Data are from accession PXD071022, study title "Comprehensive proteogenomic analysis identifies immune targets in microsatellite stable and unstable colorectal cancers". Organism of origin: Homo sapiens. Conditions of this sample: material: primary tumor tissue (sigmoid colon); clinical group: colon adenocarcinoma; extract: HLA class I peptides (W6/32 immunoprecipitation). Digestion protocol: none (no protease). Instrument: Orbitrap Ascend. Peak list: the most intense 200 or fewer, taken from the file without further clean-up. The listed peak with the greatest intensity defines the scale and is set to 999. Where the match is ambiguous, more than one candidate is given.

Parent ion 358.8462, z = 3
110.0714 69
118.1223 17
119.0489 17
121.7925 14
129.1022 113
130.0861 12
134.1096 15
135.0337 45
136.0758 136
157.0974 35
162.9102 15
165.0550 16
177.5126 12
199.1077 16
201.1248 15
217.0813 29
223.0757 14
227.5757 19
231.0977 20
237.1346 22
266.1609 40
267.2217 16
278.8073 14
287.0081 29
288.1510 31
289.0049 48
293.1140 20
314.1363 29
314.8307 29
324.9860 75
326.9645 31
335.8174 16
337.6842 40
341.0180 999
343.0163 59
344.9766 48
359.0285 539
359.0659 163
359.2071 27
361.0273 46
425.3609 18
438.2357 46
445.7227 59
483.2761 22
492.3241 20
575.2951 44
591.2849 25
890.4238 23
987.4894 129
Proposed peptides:
  SPTDVHKQY, confident, 99%
Molecular formula: C47H71N13O16 | Monoisotopic mass: 1073.5142 Da | Share of listed intensity explained: 19% | Bonds covered: 5 of 8 | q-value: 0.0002 | Protein: Nuclear factor NF-kappa-B p100 subunit (NFKB2, Q00653) | Protein's organism: Homo sapiens | Observed mass: 1073.517 Da
What each peak is:
136.08: imm Y
987.49: y(8)+
110.07: imm H
445.72: y(7)++
438.24: y(3)+
575.30: y(4)+
337.68: y(5)++
157.10: a(2)+
288.15: y(4)++
314.14: int. PTD
293.11: y(2)-NH3+